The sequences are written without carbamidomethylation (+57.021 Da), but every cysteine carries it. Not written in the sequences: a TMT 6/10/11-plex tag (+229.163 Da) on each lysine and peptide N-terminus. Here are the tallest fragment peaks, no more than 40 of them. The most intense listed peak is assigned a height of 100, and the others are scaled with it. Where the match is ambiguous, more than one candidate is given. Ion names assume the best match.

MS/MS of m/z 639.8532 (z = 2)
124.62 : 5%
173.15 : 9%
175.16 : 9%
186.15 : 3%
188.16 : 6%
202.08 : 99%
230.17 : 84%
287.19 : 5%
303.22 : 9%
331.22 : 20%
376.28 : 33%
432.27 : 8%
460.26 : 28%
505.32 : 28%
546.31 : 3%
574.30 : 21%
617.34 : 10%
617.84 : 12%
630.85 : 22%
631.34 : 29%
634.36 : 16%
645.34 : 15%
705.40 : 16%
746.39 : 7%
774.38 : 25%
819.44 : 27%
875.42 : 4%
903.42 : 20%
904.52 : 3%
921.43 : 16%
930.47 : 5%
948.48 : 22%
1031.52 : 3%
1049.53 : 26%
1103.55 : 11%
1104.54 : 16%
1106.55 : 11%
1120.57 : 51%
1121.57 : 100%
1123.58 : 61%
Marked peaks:
376.28 y1+ +K
505.32 y2+ +E
634.36 y3+ +E
705.40 y4+ +A
819.44 y5+ +N
948.48 y6+ +E
331.22 b1+ +T
460.26 b2+ +E
574.30 b3+ +N
645.34 b4+ +A
774.38 b5+ +E
903.42 b6+ +E
930.47 y6-H2O+
303.22 a1+
432.27 a2+
546.31 a3+
617.34 a4+
746.39 a5+
630.85 p-H2O++
631.34 p-NH3++
230.17 tag ion
Top hit: TENAEEK [99%]
Mods: only the fixed ones; Molecular formula: C48[13C]8H93N11[15N]2O20; Precursor mass error: +3.9 ppm; Matched intensity: 50%; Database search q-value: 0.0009; Order taken from the database: none

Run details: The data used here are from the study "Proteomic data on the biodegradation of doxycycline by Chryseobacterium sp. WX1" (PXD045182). The biological material was derived from Chryseobacterium sp. P567. Sample details: strain: WX1; material: cells; time: 24 h; medium: doxycycline degradation medium. Proteins were subjected to digestion with trypsin. The fragmentation method was HCD, and the measurements were made on Orbitrap Exploris 480.